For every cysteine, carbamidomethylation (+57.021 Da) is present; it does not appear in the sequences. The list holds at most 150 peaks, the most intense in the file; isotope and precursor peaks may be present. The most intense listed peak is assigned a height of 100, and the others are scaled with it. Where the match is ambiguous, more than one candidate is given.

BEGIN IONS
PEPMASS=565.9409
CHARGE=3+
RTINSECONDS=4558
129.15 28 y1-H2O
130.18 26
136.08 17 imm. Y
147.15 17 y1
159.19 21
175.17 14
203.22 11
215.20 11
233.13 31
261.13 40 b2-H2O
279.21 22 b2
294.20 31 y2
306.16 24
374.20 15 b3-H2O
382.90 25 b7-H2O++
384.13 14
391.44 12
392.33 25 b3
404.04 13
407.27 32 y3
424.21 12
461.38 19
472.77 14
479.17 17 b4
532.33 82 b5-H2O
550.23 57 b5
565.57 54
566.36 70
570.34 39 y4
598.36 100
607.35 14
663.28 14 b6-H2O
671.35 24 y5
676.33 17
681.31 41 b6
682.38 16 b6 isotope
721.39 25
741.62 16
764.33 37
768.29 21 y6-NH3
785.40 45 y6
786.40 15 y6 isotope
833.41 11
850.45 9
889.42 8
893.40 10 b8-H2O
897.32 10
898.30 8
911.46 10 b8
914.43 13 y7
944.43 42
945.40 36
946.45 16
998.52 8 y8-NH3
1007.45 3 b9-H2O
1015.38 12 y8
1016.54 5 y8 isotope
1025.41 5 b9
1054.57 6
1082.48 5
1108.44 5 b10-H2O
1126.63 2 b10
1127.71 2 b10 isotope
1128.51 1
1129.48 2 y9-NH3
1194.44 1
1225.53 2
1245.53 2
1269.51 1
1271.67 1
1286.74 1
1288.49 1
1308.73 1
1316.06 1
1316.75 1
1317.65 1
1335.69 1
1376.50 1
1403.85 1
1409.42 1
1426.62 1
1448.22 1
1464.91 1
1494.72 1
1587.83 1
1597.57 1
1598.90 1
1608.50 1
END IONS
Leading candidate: (+42.01)-VHLSAMTENTYLM(+15.99)K, probability 85%
Mods: acetylation on the N-terminus and oxidation on M13 | Chemical formula: C73H118N18O24S2 | Theoretical neutral mass: 1694.8008 Da | Precursor error: +0.1 ppm | Share of listed intensity explained: 49% | Bond coverage: 12 of 13 | Protein match: Vitellogenin 5 precursor (vtg5, A0A8M1N6R0) | Species: Danio rerio | Precursor neutral mass: 1694.801 Da

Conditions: Species sampled: Danio rerio. Conditions of this sample: material: extracellular vesicles. Enzyme: trypsin. Instrument used: LTQ Orbitrap. Fragmentation used: HCD. Fragments were measured at unit resolution, so match them within 0.5 m/z.